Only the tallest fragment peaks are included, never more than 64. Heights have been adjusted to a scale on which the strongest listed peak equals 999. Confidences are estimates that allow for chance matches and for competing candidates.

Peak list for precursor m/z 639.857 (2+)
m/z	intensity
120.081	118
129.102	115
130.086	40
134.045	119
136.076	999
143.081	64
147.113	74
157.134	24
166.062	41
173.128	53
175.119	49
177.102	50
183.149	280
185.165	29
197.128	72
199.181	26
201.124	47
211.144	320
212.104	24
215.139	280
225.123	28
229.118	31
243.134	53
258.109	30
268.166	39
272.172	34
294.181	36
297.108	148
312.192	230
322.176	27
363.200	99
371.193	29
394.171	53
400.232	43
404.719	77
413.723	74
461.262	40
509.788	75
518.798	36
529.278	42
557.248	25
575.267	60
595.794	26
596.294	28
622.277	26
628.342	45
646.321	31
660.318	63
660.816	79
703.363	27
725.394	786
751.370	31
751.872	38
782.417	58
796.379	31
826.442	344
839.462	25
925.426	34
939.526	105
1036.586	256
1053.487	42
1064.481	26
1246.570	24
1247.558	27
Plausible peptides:
1) EIPLTPVEQPR | 99%
Bonds covered: 9 of 10
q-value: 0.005
Interpreted peaks: y1 +R 175.119 | y2 +P 272.172 | y3 +Q 400.232 | y4 +E 529.278 | y5 +V 628.342 | y6 +P 725.394 | y6 2+ 363.200 | y7 +T 826.442 | y7 2+ 413.723 | y8 +L 939.526 | y9 +P 1036.586 | y9 2+ 518.798 | b2 +EI 243.134 | y7-H2O 2+ 404.719 | y8-H2O 2+ 461.262 | y9-H2O 2+ 509.788 | b2-H2O 225.123 | b3-H2O 322.176 | a2 215.139 | a3 312.192 | internal IP-CO 183.149 | internal PV 197.128 | internal VE-CO 201.124 | internal IP 211.144 | internal VE 229.118 | internal EQ 258.109

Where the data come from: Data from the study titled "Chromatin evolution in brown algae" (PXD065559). Recorded for this sample: organism: Undaria pinnatifida; medium: Provasoli enriched seawater; extract: acid-extracted histones, in-gel trypsin digest; method: Orbitrap Astral, data-dependent acquisition. The peptides result from digestion with trypsin. Ions fragmented via HCD.